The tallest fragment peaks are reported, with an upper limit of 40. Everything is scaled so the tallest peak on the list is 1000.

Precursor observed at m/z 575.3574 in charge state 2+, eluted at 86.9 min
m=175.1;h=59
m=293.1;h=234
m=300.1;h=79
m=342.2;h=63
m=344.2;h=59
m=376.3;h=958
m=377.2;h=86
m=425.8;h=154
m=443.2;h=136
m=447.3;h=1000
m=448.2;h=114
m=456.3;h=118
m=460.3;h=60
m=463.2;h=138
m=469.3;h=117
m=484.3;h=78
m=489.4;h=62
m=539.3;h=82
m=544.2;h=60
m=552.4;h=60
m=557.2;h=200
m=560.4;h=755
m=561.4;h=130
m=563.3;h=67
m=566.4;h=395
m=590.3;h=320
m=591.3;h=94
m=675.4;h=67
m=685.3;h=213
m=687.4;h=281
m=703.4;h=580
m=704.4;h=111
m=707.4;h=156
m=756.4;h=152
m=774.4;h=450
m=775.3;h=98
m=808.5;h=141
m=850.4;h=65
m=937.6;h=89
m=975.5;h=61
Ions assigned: {"447.3": "y2", "376.3": "y1", "560.4": "y3", "703.4": "b6", "774.4": "b7", "566.4": "precursor-H2O^2+", "590.3": "b5", "685.3": "b6-H2O", "707.4": "y4", "756.4": "b7-H2O", "808.5": "y5", "443.2": "b4", "561.4": "y3 13C", "469.3": "y6^2+", "448.2": "y2 13C", "704.4": "b6 13C", "775.3": "b7 13C", "591.3": "b5 13C", "937.6": "y6", "377.2": "y1 13C", "675.4": "a6", "342.2": "b3", "460.3": "y6-H2O^2+"}
Assignment: VLETFLAK[TMT6plex] [0.99]
Precursor error: -0.5 ppm; Matched intensity: 77%; Protein's organism: Homo sapiens; Observed mass: 1148.700 Da; Order not shown by the fragments: V1-L2

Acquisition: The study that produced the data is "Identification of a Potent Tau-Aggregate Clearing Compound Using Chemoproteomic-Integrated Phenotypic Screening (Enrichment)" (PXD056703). Sample from Homo sapiens. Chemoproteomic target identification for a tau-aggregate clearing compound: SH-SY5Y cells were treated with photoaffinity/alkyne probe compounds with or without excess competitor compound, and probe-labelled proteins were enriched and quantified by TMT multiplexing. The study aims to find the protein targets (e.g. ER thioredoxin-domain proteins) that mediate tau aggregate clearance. Live SH-SY5Y cells treated with probe (5 µM) ± competitor (25 µM) 30 min; lysis, CuAAC click to biotin-azide, MeOH/CHCl3 precipitation, reduction/alkylation, streptavidin enrichment, on-bead trypsin digestion, TMT labelling, fractionation; Orbitrap Fusion Lumos. Experimental condition: strain: SH-SY5Y; material: cell lysate; extract: streptavidin enrichment of probe-labelled proteins. The digestion used trypsin. The mass spectrometer used was Orbitrap Fusion Lumos, with CID as the fragmentation method. Fragment masses are of low resolution, good to about 0.5 m/z.